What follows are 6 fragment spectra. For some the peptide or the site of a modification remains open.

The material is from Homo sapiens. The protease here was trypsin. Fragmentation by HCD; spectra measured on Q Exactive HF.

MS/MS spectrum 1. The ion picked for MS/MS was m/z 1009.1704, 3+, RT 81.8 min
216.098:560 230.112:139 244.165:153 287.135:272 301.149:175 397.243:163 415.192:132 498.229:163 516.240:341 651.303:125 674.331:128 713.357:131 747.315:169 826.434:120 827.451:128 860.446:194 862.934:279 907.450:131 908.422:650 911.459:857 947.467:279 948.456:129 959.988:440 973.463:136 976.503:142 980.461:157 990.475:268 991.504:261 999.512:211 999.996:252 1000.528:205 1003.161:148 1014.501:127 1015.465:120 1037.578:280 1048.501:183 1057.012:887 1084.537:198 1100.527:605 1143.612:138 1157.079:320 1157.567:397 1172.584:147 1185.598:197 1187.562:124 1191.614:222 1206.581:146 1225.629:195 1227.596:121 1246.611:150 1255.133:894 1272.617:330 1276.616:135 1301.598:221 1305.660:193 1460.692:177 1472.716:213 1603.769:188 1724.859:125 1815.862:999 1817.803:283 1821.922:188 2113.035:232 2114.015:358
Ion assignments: 674.331 y6+, 860.446 y8+, 947.467 y9+, 1084.537 y10+, 1185.598 y11+, 1272.617 y12+, 1472.716 y14+, 1603.769 y15+, 1815.862 y17+, 908.422 y17++, 2113.035 y20+, 1057.012 y20++, 1100.527 y21++, 1157.079 y22++, 1206.581 y23++, 1255.133 y24++, 1305.660 y25++, 216.098 b2+, 287.135 b3+, 415.192 b4+, 516.240 b5+, 1048.501 y20-NH3++, 1246.611 y24-NH3++, 1460.692 y28-NH3++, 498.229 b5-H2O+, 991.504 b10-H2O+, 1191.614 b12-H2O+, 1821.922 b18-H2O+, 1003.161 precursor-NH3+++, 230.112 int. QT, 397.243 int. PVLS
Match: SQAQTPVLSPSLPDMSLSTHSSVQAGGWR with an M+1 precursor (0.99)
Mods: none
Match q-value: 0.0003
Protein match: Adenomatous polyposis coli protein (APC, P25054)

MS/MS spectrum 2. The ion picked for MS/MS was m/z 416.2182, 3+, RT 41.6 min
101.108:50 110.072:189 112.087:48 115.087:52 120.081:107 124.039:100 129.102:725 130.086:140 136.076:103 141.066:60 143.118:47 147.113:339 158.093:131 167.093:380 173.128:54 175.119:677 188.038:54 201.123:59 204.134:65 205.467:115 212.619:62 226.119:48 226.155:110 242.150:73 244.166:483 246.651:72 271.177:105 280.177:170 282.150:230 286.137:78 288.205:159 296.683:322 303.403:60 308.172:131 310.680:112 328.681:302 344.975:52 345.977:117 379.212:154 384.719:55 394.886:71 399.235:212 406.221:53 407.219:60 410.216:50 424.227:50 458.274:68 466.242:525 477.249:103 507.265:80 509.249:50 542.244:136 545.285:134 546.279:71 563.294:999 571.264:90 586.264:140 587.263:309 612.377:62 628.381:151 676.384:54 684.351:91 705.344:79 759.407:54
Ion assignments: 175.119 y1+, 379.212 y3+, 466.242 y4+, 563.294 y5+, 282.150 y5++, 676.384 y6+, 509.249 y8++, 424.227 b3+, 212.619 b3++, 571.264 b4+, 286.137 b4++, 684.351 b5+, 158.093 y1-NH3+, 545.285 y5-H2O+, 477.249 y8-CH4SO++, 406.221 b3-H2O+, 507.265 b4-CH4SO+, 394.886 precursor-CH4SO+++, 410.216 precursor-H2O+++, 101.108 Imm-K, 110.072 Imm-H, 112.087 Imm-R-NH3, 120.081 Imm-F
Match: TKH[+57.0215]M[+15.9949]LPSGFR (0.60); alternatively [+57.0215]-TKHM[+15.9949]LPSGFR (0.10)
The fragments leave the site open.

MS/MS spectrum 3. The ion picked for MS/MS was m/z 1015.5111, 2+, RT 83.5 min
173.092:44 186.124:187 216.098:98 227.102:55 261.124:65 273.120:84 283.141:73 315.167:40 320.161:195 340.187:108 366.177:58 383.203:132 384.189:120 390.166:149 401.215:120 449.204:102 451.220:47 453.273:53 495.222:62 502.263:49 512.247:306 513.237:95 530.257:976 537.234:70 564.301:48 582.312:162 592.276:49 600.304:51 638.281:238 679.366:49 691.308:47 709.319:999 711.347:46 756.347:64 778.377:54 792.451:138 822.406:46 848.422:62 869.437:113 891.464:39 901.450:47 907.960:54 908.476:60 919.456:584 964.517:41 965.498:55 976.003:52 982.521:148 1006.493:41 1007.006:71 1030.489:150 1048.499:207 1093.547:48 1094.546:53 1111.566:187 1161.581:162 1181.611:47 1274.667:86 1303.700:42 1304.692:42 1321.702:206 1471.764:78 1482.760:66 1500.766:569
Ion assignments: nothing assigned
Match: unidentified

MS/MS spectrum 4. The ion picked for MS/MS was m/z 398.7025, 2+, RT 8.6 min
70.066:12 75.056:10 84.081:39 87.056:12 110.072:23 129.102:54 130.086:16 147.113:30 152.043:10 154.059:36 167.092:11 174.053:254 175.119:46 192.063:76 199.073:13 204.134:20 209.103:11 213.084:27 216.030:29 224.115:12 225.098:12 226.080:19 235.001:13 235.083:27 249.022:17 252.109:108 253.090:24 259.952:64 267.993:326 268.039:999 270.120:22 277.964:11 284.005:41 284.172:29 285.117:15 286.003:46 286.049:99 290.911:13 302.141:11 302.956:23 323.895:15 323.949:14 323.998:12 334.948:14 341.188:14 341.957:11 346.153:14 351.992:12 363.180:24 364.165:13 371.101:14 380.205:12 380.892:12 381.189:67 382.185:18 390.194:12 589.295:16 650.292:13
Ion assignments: nothing assigned
Match: not identified

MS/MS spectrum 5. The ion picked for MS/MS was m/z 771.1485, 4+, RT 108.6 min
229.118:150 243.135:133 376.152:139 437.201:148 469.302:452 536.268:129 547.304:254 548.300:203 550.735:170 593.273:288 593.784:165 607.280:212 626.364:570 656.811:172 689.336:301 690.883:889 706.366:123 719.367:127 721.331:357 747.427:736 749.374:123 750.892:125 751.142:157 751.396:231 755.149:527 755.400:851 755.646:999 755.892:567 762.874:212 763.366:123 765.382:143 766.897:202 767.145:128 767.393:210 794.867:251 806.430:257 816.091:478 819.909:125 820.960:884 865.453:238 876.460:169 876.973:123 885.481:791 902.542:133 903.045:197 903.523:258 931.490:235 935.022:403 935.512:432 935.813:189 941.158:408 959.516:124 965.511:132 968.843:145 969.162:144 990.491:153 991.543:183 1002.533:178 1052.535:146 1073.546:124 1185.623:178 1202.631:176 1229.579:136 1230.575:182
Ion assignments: 469.302 y8++, 626.364 y11++, 690.883 y12++, 747.427 y13++, 820.960 y14++, 885.481 y15++, 935.022 y16++, 816.091 y21+++, 941.158 y24+++, 376.152 b3+, 876.973 y15-NH3++, 755.149 precursor-CH4SO++++, 766.897 precursor-NH3++++, 755.400 precursor-CH4SO++++ isotope, 755.646 precursor-CH4SO++++ 2nd isotope, 755.892 precursor-CH4SO++++ 3rd isotope, 767.145 precursor-NH3++++ isotope, 767.393 precursor-NH3++++ 2nd isotope
Match: LM[+15.9949]DLFPLSELVEFLEANEVPRPVTLR, carrying a calcium ion in place of two protons (+37.947 Da) at an undetermined site (0.40)

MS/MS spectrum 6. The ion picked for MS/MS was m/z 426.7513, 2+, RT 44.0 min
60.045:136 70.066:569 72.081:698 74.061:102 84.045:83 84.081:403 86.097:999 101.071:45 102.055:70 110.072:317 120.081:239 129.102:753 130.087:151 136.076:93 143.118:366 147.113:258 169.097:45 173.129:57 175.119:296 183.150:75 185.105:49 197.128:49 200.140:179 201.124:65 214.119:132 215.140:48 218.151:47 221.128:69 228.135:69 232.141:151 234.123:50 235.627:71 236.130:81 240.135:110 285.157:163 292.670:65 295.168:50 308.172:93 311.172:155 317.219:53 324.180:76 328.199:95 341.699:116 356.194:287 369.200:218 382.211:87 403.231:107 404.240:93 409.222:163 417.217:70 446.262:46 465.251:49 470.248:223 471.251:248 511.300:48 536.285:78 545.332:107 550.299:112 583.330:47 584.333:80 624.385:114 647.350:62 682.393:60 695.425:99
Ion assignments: 147.113 y1+, 218.151 y2+, 317.219 y3+, 446.262 y4+, 545.332 y5+, 682.393 y6+, 341.699 y6++, 308.172 b2+, 536.285 b4+, 129.102 y1-H2O+, 130.087 y1-NH3+, 200.140 y2-H2O+, 201.124 y2-NH3+, 143.118 a1+, 72.081 Imm-V, 84.045 Imm-E-H2O, 84.081 Imm-K-NH3, 86.097 Imm-L/I, 102.055 Imm-E, 110.072 Imm-H
Match: [+57.0215]-LHVEVAK (0.75)